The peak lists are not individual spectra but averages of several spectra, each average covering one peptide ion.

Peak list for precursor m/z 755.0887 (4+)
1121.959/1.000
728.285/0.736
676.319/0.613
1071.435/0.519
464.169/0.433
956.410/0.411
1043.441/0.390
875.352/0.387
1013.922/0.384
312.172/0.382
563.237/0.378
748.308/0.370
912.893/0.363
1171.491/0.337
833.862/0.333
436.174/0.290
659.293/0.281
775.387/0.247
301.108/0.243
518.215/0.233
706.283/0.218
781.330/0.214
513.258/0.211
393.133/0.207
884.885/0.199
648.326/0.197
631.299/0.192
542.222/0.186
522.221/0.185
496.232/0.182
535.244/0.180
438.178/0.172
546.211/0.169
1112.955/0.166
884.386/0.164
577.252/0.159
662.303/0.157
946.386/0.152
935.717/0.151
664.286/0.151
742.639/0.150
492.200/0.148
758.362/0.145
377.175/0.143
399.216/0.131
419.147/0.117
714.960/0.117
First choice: VIADNYVTDDSGTGVVHC[Carbamidomethyl]APAFGEDDHR
Estimated probability: 0.99
Could also be: none
Monoisotopic mass: 3016.3257 Da
Matched intensity: 82%
Cleavages seen: 18 of 27
Order not fixed by the main ion series: V1-I2, A3-D4, G14-V16, H17-A19, G23-E24, H27-R28
Annotated peaks: ADN internal = 301.108; y2 = 312.172; NYV internal = 377.175; DNY internal = 393.133; b4 = 399.216; y7²⁺ = 438.178; ADNY internal = 464.169; DNYV internal = 492.200; b5-NH3 = 496.232; b5 = 513.258; y9²⁺ = 522.221; y4 = 542.222; a6 = 648.326; b6-NH3 = 659.293; b6 = 676.319; y12²⁺ = 706.283; y6 = 728.285; y21³⁺ = 748.308; b7-NH3 = 758.362; b7 = 775.387; y22³⁺ = 781.330; y15²⁺ = 833.862; y7 = 875.352; y16²⁺ = 884.386; y16²⁺ iso1 = 884.885; y17²⁺ = 912.893; y26³⁺ = 935.717; y8 = 946.386; y18²⁺ = 956.410; y19²⁺ = 1013.922; y9 = 1043.441; y20²⁺ = 1071.435; y21-H2O²⁺ = 1112.955; y21²⁺ = 1121.959; y22²⁺ = 1171.491

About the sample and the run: Taxonomy: Zea mays. Acquired with CID fragmentation.